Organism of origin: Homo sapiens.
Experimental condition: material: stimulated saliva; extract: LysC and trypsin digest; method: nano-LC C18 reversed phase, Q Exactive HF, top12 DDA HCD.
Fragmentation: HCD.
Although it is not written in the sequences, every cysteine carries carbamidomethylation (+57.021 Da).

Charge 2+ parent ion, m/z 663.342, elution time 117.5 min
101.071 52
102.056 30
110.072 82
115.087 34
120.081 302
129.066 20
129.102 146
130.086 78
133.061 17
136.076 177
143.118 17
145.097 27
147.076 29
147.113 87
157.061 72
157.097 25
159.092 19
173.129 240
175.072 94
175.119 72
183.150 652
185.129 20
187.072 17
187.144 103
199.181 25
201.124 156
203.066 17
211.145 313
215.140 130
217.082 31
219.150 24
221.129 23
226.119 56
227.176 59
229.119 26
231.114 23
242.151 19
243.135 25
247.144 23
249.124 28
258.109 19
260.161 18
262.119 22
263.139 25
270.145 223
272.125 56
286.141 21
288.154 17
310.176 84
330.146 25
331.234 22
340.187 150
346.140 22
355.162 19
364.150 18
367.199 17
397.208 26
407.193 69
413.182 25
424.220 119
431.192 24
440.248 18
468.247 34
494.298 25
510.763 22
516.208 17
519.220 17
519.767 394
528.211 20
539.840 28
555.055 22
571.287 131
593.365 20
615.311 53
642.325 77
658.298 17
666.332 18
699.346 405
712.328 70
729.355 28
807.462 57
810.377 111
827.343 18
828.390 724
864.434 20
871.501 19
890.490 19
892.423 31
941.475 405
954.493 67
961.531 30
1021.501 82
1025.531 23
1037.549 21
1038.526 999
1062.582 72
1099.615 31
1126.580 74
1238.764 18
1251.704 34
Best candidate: SSIPLQ[Deamidated]GAFNYK
Match confidence: 99%
Molecular formula: C61H92N14O19; Bond coverage: 10 of 11; Protein: Prolactin-inducible protein (PIP, P12273); Location: 74-85; Organism: Homo sapiens
Assignments: 101.071 is int. GA-CO | 120.081 is immonium F | 129.066 is int. GA | 129.102 is y1-H2O | 130.086 is y1-NH3 | 136.076 is immonium Y | 147.076 is a2 | 147.113 is y1 | 157.061 is b2-H2O | 173.129 is int. SI-CO | 175.072 is b2 | 183.150 is int. IP-CO | 187.072 is int. Q[Deamidated]G | 201.124 is int. SI | 211.145 is int. IP | 215.140 is int. LQ[Deamidated]-CO | 243.135 is int. LQ[Deamidated] | 258.109 is int. Q[Deamidated]GA | 260.161 is a3 | 262.119 is int. FN | 270.145 is b3-H2O | 288.154 is b3 | 310.176 is y2 | 340.187 is int. PLQ[Deamidated] | 367.199 is b4-H2O | 397.208 is int. PLQ[Deamidated]G | 407.193 is y3-NH3 | 424.220 is y3 | 468.247 is int. PLQ[Deamidated]GA | 519.767 is y9++ | 571.287 is y4 | 615.311 is int. PLQ[Deamidated]GAF | 642.325 is y5 | 699.346 is y6 | 828.390 is y7 | 941.475 is y8 | 1021.501 is y9-NH3 | 1038.526 is y9